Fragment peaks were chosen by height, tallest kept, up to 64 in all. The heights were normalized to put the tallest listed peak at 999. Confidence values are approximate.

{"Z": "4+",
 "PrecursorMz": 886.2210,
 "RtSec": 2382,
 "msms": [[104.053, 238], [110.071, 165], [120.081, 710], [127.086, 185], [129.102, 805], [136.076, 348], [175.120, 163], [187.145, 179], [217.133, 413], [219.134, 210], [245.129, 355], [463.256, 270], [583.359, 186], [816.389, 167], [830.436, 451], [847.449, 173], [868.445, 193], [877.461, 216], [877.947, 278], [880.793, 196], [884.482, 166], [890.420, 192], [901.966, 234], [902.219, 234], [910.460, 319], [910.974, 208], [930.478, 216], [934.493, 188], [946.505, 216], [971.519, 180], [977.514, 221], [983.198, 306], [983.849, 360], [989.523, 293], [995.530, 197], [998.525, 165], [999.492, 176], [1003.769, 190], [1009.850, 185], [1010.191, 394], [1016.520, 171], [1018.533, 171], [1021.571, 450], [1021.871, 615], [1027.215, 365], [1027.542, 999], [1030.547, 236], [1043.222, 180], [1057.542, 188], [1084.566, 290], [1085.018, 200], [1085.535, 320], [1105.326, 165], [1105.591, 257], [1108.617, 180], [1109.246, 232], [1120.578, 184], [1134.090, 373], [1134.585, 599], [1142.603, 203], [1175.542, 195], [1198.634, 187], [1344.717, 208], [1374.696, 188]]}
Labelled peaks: y2 +IS at 219.134; y4 +PF at 463.256; b5 at 583.359; b10 at 1084.566; b12 +IF at 1344.717; b19²⁺ at 1027.542; b21²⁺ +NV at 1134.090; b28³⁺ at 1027.215; y9-NH3 at 1016.520; y15-NH3²⁺ at 868.445; b19-H2O²⁺ at 1018.533; Imm-M at 104.053; Imm-H at 110.071; Imm-F at 120.081; Imm-Y at 136.076; b21²⁺ 13C at 1134.585
Likeliest peptide: KVLNQPATTMIFPGHGPYTNVKNELLTNPFIS
Reliability: 60%
Next best: something unlisted (prob. 40%)
Neutral mass: 3540.855 Da

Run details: Taxon: Akkermansia muciniphila ATCC BAA-835. Recorded for this sample: strain: MucT (ATCC BAA-835); material: cells; medium: basal medium; treatment: vehicle control; time: 12 h. Protein digestion was performed with trypsin. The instrument was Orbitrap Exploris 480, and the fragmentation method was HCD.